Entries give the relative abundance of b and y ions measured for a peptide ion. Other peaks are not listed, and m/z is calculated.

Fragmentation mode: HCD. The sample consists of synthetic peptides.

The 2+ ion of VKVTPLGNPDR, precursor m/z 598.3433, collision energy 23
175.119|12 (y1+)
228.171|52 (b2+)
327.239|23 (b3+)
384.704|5 (y7++)
387.199|4 (y3+)
428.287|31 (b4+)
435.227|3 (y8++)
501.242|2 (y4+)
548.809|24 (y10++)
558.263|6 (y5+)
671.347|2 (y6+)
768.400|98 (y7+)
809.488|2 (b8+)
869.448|66 (y8+)
968.516|100 (y9+)
1021.568|10 (b10+)

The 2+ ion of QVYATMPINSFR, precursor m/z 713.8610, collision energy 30
175.119|12 (y1+)
228.134|30 (b2+)
367.203|4 (y6++)
391.198|11 (b3+)
409.219|3 (y3+)
462.235|2 (b4+)
523.262|4 (y4+)
563.282|2 (b5+)
733.399|100 (y6+)
864.440|39 (y7+)
965.487|51 (y8+)
1036.524|39 (y9+)
1199.588|86 (y10+)

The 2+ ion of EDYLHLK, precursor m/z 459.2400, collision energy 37
147.113|62 (y1+)
245.077|16 (b2+)
255.674|3 (y4++)
260.197|57 (y2+)
337.205|8 (y5++)
397.256|100 (y3+)
510.340|49 (y4+)
673.403|17 (y5+)
788.430|8 (y6+)

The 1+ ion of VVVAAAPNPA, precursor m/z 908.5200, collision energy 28
187.108|42 (y2+)
199.144|3 (b2+)
298.213|4 (b3+)
301.151|5 (y3+)
369.250|8 (b4+)
398.203|100 (y4+)
440.287|25 (b5+)
469.241|20 (y5+)
511.324|30 (b6+)
540.278|3 (y6+)
608.377|2 (b7+)
611.315|3 (y7+)
710.383|1 (y8+)
722.420|3 (b8+)
819.472|1 (b9+)

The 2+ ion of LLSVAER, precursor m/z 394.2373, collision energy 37
175.119|58 (y1+)
227.175|12 (b2+)
237.637|1 (y4++)
304.162|5 (y2+)
314.207|1 (b3+)
375.199|21 (y3+)
474.267|14 (y4+)
561.299|100 (y5+)
674.383|17 (y6+)

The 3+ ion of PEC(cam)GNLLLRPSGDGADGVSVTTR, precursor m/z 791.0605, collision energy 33
175.119|38 (y1+)
227.103|54 (b2+)
387.133|19 (b3+)
563.315|12 (y5+)
659.815|9 (y14++)
719.405|40 (y7+)
737.866|14 (y15++)
794.408|19 (y16++)
850.950|32 (y17++)
907.492|22 (y18++)
962.490|31 (y10+)
964.513|13 (y19++)
993.024|37 (y20++)
1073.039|100 (y21++)
1137.561|52 (y22++)
1318.623|11 (y14+)

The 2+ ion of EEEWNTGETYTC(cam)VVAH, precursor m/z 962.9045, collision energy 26
156.077|36 (y1+)
227.114|41 (y2+)
259.092|28 (b2+)
326.182|36 (y3+)
388.135|74 (b3+)
425.251|12 (y4+)
574.214|19 (b4+)
585.281|25 (y5+)
619.280|2 (y11++)
676.301|3 (y12++)
686.329|44 (y6+)
688.257|13 (b5+)
769.341|18 (y13++)
789.305|16 (b6+)
833.862|5 (y14++)
846.326|3 (b7+)
849.392|39 (y7+)
950.440|67 (y8+)
975.369|4 (b8+)
1076.417|3 (b9+)
1079.483|23 (y9+)
1136.504|100 (y10+)
1237.552|65 (y11+)
1239.480|2 (b10+)
1340.528|1 (b11+)
1351.595|59 (y12+)
1537.674|13 (y13+)
1666.717|2 (y14+)
1698.695|1 (b14+)

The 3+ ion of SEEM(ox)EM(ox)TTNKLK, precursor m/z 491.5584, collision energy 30
147.113|32 (y1+)
217.082|94 (b2+)
260.197|17 (y2+)
346.124|9 (b3+)
352.719|6 (y6++)
388.292|8 (y3+)
426.236|11 (y7++)
490.758|22 (y8++)
493.160|5 (b4+)
502.335|20 (y4+)
564.275|46 (y9++)
603.382|27 (y5+)
622.202|7 (b5+)
628.797|100 (y10++)
693.318|21 (y11++)
704.430|37 (y6+)
769.238|1 (b6+)
851.466|11 (y7+)
980.508|17 (y8+)

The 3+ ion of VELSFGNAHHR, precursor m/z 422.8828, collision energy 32
175.119|53 (y1+)
225.122|14 (y3++)
229.118|80 (b2+)
260.641|4 (y4++)
312.178|50 (y2+)
317.662|8 (y5++)
342.202|6 (b3+)
346.173|42 (y6++)
419.707|63 (y7++)
449.237|43 (y3+)
463.223|74 (y8++)
519.765|26 (y9++)
520.274|40 (y4+)
584.286|7 (y10++)
633.324|16 (b6+)
634.317|27 (y5+)
691.338|100 (y6+)
838.407|46 (y7+)
925.439|48 (y8+)

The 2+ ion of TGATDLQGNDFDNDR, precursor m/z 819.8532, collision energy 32
159.076|24 (b2+)
175.119|22 (y1+)
230.114|31 (b3+)
290.146|4 (y2+)
331.161|10 (b4+)
404.189|28 (y3+)
446.188|21 (b5+)
519.216|11 (y4+)
559.272|12 (b6+)
597.263|2 (y10++)
666.284|28 (y5+)
687.331|3 (b7+)
781.311|14 (y6+)
895.354|16 (y7+)
952.375|100 (y8+)
1080.434|39 (y9+)
1193.518|24 (y10+)
1308.545|19 (y11+)
1409.593|6 (y12+)

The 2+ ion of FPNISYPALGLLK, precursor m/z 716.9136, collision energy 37
147.113|20 (y1+)
245.128|31 (b2+)
260.197|20 (y2+)
356.242|6 (y7++)
359.171|35 (b3+)
373.281|8 (y3+)
430.302|34 (y4+)
437.773|1 (y8++)
472.255|7 (b4+)
543.386|22 (y5+)
559.287|3 (b5+)
614.424|6 (y6+)
643.379|3 (y12++)
711.476|100 (y7+)
722.351|4 (b6+)
874.540|27 (y8+)
890.441|6 (b8+)
961.572|52 (y9+)
1060.546|3 (b10+)
1074.656|17 (y10+)
1188.699|17 (y11+)
1285.751|2 (y12+)

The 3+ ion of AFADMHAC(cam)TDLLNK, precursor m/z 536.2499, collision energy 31
147.113|8 (y1+)
219.113|17 (b2+)
261.156|17 (y2+)
374.240|5 (y3+)
487.324|8 (y4+)
536.266|27 (y9++)
601.786|25 (y10++)
659.300|23 (y11++)
673.276|1 (b6+)
694.818|100 (y12++)
703.398|2 (y6+)
768.353|17 (y13++)
863.429|11 (y7+)
934.466|21 (y8+)
1071.525|4 (y9+)

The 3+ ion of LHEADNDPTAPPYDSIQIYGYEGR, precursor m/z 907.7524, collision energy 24
175.119|1 (y1+)
181.095|1 (y3++)
232.140|3 (y2+)
251.150|1 (b2+)
361.183|2 (y3+)
372.669|1 (y6++)
380.193|1 (b3+)
398.167|1 (b7++)
429.211|1 (y7++)
446.693|1 (b8++)
451.230|1 (b4+)
493.241|1 (y8++)
497.217|1 (b9++)
524.246|3 (y4+)
532.736|1 (b10++)
549.783|1 (y9++)
566.257|1 (b5+)
581.262|11 (b11++)
581.268|11 (y5+)
629.789|1 (b12++)
680.300|1 (b6+)
711.320|1 (b13++)
732.344|1 (y12++)
744.331|16 (y6+)
768.834|1 (b14++)
780.870|2 (y13++)
795.327|10 (b7+)
812.350|2 (b15++)
829.396|100 (y14++)
857.415|8 (y7+)
864.915|4 (y15++)
868.892|1 (b16++)
892.380|1 (b8+)
932.921|4 (b17++)
963.965|2 (y17++)
985.474|12 (y8+)
989.463|3 (b18++)
993.427|3 (b9+)
1064.464|39 (b10+)
1070.995|1 (b19++)
1098.558|1 (y9+)
1161.517|1 (b11+)
1181.037|1 (b21++)
1185.590|2 (y10+)
1300.617|2 (y11+)
1421.633|1 (b13+)
1463.680|1 (y12+)
1536.660|1 (b14+)
1560.733|3 (y13+)
1623.692|1 (b15+)
1657.786|4 (y14+)
1728.823|1 (y15+)
1736.776|1 (b16+)
1864.835|1 (b17+)

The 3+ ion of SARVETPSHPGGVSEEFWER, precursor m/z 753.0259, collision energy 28
175.119|8 (y1+)
304.162|1 (y2+)
315.178|1 (b3+)
414.714|1 (b8++)
483.244|30 (b9++)
490.241|2 (y3+)
531.770|2 (b10++)
543.289|5 (b5+)
560.281|6 (b11++)
588.791|8 (b12++)
637.309|7 (y4+)
638.326|12 (b13++)
644.336|10 (b6+)
646.799|100 (y11++)
681.842|1 (b14++)
715.328|4 (y12++)
746.363|1 (b15++)
758.844|1 (y13++)
766.352|8 (y5+)
810.884|4 (b16++)
828.421|33 (b8+)
857.895|4 (y15++)
884.418|4 (b17++)
895.394|4 (y6+)
922.416|1 (y16++)
965.480|71 (b9+)
971.950|3 (y17++)
977.458|2 (b18++)
982.427|25 (y7+)
1041.979|5 (b19++)
1081.495|4 (y8+)
1138.516|10 (y9+)
1195.538|17 (y10+)
1292.591|51 (y11+)